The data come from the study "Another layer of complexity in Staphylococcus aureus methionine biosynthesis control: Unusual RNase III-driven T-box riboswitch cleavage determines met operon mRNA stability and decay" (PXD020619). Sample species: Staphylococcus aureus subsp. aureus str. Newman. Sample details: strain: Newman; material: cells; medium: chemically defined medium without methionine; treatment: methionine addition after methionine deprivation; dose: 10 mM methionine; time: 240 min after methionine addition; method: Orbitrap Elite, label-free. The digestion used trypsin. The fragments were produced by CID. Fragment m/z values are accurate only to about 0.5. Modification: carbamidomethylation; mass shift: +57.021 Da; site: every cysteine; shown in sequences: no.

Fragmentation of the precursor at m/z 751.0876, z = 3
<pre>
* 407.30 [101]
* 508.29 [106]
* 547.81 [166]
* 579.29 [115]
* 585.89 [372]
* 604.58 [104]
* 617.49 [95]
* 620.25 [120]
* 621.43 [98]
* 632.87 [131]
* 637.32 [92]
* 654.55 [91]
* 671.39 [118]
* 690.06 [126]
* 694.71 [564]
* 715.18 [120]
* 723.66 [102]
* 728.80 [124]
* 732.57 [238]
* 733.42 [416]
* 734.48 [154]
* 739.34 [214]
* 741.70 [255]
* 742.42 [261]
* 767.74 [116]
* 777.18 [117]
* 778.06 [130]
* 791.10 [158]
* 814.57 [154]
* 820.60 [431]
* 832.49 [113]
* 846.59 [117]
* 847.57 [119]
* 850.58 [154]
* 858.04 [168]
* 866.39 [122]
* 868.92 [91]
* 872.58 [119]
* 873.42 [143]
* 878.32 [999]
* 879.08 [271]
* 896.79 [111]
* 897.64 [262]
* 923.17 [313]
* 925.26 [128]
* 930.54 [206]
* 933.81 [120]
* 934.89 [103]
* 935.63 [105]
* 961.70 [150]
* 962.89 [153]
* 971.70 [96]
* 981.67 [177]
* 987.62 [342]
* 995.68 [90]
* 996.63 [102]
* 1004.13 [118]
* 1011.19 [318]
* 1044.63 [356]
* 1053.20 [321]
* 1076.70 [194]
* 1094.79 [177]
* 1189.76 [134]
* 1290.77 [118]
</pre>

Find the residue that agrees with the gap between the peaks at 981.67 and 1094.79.
The spacing comes out at 113.12. That corresponds to leucine or isoleucine (L/I), residue mass 113.08.

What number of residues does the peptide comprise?
Its length is 21 residues.

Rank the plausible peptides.
NLVNIADKIIIGGGMAYTFLK (0.99)

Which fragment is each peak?
407.30 y3; 508.29 y4; 671.39 y5; 742.42 y6; 873.42 y7; 930.54 y8; 987.62 y9; 1044.63 y10; 981.67 b9; 1094.79 b10; 690.06 b14++; 791.10 b16++; 872.58 b17++; 923.17 b18++; 996.63 b19++; 1053.20 b20++; 850.58 b8-H2O; 1076.70 b10-H2O; 604.58 b11++ or y17+++